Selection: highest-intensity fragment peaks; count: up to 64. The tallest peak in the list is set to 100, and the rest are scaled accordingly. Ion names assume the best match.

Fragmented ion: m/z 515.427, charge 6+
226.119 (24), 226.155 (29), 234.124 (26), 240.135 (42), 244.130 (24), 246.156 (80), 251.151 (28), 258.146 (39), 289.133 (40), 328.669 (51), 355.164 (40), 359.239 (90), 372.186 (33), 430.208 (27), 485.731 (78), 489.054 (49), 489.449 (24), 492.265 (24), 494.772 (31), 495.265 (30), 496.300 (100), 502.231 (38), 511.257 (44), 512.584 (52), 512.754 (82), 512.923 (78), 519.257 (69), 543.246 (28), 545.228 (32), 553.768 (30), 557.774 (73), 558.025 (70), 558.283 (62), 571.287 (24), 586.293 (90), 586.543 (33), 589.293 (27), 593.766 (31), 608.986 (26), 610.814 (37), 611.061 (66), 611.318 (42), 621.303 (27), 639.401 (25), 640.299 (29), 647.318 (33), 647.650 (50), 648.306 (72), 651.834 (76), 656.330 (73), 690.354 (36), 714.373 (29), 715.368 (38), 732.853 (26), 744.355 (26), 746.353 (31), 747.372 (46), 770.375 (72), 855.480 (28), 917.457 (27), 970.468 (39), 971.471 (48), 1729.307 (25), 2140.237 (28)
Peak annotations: {"496.300": "y4", "359.239": "y3", "512.754": "p-NH3 6+ isotope", "246.156": "y2", "512.923": "p-NH3 6+ 2nd isotope", "485.731": "y8 2+", "656.330": "y5", "770.375": "y6", "648.306": "b5", "519.257": "b4", "512.584": "p-NH3 6+", "328.669": "y5 2+", "647.650": "y17 3+ isotope", "971.471": "y8 isotope", "747.372": "b6", "240.135": "b2-H2O", "355.164": "b3-NH3", "289.133": "int(C(+57.02)K)", "258.146": "b2", "970.468": "y8", "502.231": "b4-NH3", "372.186": "b3", "647.318": "y17 3+", "593.766": "y10 2+", "226.155": "int(KP)", "251.151": "int(HL)", "543.246": "y9 2+", "430.208": "int(DGTR)", "608.986": "y16 3+", "244.130": "int(KD)"}
Call: KENFEVLC(+57.02)KDGTRKPVTDAENC(+57.02)HLAR
Confidence: very high
Chemical formula: C129H211N41O43S2
Intensity explained: 54%
Bond coverage: 15 of 25
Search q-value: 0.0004
Protein match: Serotransferrin (TF, Q29443)
Measured neutral mass: 3086.518 Da

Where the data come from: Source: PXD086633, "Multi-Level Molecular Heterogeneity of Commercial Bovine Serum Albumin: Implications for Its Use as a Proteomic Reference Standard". The sample was obtained from Bos taurus. Digestion enzyme: trypsin. For these measurements the instrument was Q Exactive and fragmentation was done by HCD.